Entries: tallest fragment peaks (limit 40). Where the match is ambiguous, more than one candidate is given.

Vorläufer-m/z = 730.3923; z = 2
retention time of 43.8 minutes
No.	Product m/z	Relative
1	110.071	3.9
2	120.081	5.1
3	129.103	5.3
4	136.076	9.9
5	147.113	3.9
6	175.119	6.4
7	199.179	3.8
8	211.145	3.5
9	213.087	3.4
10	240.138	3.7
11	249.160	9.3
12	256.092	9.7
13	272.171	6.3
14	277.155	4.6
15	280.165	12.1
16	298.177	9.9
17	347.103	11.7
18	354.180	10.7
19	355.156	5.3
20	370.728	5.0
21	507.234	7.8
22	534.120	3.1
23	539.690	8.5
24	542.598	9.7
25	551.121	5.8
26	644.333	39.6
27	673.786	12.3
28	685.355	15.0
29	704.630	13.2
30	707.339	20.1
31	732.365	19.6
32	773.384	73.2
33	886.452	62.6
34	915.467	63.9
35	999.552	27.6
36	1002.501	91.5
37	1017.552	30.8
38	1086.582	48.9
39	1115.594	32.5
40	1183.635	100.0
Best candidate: YLPSLLESGPNAAK
Confidence: secure, 99%
Calculated mass: 1458.7718 Da
Precursor mass error: -1.2 ppm
Cleavages seen: 7 of 13
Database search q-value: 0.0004
Protein: Amine oxidase domain-containing protein (CHLRE_16g674950v5, A8J3K3)
Location: 203-216
Organism: Chlamydomonas reinhardtii
Precursor neutral mass: 1458.770 Da
Residues whose order the peaks leave open: Y1-L2, S8-A13
Fragment ions: 1183.635 -> y12 | 773.384 -> y8 | 886.452 -> y9 | 1086.582 -> y11 | 644.333 -> y7 | 999.552 -> y10 | 280.165 -> int LPS-H2O | 354.180 -> int PNAA | 136.076 -> imm. Y | 298.177 -> int LPS | 249.160 -> a2 | 129.103 -> y1-H2O | 277.155 -> b2 | 147.113 -> y1 | 211.145 -> int LP

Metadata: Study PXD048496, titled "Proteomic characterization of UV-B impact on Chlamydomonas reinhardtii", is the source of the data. Source organism: Chlamydomonas reinhardtii. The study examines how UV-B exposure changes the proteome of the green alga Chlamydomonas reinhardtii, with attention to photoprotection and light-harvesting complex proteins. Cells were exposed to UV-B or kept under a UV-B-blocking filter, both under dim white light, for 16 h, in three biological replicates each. Experimental condition: material: cells, membrane-enriched pellet; treatment: UV-B; time: 16 h; medium: High Salt Medium. The digest was prepared with trypsin. Measurements were performed with Q Exactive HF as the instrument.